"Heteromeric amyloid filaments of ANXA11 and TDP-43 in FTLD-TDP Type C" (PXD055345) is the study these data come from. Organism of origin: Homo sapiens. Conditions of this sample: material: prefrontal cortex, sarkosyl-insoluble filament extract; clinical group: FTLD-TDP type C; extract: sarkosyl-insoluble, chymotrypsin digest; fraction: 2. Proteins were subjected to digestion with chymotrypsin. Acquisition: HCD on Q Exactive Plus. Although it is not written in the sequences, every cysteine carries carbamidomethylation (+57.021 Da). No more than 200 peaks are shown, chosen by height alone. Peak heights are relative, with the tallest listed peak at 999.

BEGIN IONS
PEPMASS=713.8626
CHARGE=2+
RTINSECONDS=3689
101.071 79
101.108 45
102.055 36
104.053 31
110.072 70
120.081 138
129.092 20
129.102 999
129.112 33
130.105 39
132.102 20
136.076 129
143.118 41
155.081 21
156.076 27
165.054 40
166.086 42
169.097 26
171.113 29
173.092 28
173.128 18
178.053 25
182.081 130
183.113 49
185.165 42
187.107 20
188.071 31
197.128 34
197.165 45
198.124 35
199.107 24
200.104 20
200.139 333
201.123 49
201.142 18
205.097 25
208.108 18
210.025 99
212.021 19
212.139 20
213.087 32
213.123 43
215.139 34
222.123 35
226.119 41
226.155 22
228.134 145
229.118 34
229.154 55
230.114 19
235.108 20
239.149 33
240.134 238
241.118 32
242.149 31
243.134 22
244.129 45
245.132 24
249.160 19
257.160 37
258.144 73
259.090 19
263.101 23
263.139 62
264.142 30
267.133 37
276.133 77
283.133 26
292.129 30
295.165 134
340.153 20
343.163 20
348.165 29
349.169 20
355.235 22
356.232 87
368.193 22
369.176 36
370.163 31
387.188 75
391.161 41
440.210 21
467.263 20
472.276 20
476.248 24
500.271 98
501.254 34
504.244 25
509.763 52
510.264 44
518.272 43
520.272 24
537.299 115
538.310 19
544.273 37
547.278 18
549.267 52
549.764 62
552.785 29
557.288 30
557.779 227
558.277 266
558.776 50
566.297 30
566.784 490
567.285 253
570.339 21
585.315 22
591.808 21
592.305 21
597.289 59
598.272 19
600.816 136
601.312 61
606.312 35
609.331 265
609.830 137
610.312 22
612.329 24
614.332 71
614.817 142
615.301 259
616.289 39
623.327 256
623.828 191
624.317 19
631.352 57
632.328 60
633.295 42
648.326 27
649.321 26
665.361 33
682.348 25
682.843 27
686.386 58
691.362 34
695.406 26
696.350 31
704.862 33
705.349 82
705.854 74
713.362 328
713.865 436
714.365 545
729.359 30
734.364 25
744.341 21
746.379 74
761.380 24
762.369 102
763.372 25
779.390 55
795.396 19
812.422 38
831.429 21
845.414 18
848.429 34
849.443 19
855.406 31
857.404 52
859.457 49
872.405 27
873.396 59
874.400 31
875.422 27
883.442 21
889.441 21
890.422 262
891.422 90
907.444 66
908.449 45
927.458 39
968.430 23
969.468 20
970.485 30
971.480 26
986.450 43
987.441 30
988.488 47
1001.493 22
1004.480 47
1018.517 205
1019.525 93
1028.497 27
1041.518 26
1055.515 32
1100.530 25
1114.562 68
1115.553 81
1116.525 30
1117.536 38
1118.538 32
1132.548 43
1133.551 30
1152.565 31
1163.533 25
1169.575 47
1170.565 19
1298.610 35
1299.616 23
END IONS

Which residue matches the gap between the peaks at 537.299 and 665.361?
The distance between the peaks is 128.062, which fits the residue mass of glutamine (Q), 128.059.

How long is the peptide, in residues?
It contains 11 residues.

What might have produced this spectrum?
KEELDFQKNIY
ID confidence: confident

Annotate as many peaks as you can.
imm Q 101.071
a1 101.108
imm E 102.055
imm F 120.081
imm Y 136.076
y1 182.081
int(NI-CO) 200.139
int(LD-CO) 201.123
int(NI-CO) 13C 201.142
int(EL-CO) 215.139
int(NI) 228.134
int(LD) 229.118
int(DF-CO) 235.108
b2-H2O 240.134
b2-NH3 241.118
int(EL) 243.134
int(QK) 257.160
b2 258.144
int(EE) 259.090
int(DF) 263.101
int(FQ) 276.133
y2 295.165
b3-H2O 369.176
b3-NH3 370.163
b3 387.188
int(DFQ) 391.161
a4 472.276
b4 500.271
b8-NH3^2 501.254
int(LDFQ) 504.244
b8^2 509.763
b8^2 13C 510.264
int(FQKN) 518.272
y4-NH3 520.272
y4 537.299
b9-H2O^2 557.779
b9-NH3^2 558.277
b9-NH3^2 13C 558.776
b9^2 566.784
b9^2 13C 567.285
b5-H2O 597.289
b5-NH3 598.272
b10-NH3^2 614.817
b5 615.301
b10^2 623.327
b10^2 13C 623.828
y5-NH3 648.326
y5 665.361
prec-H2O^2 704.862
prec-NH3^2 705.349
prec-NH3^2 13C 705.854
prec^2 713.865
prec^2 13C 714.365
b6 762.369
b6 13C 763.372
y6-NH3 795.396
y6 812.422
b7-H2O 872.405
b7-NH3 873.396
b7-NH3 13C 874.400
b7 890.422
b7 13C 891.422
y7 927.458
b8-NH3 1001.493
b8 1018.517
b8 13C 1019.525
b9-H2O 1114.562
b9 1132.548
b9 13C 1133.551
y9-NH3 1152.565
y9 1169.575
y10 1298.610
y10 13C 1299.616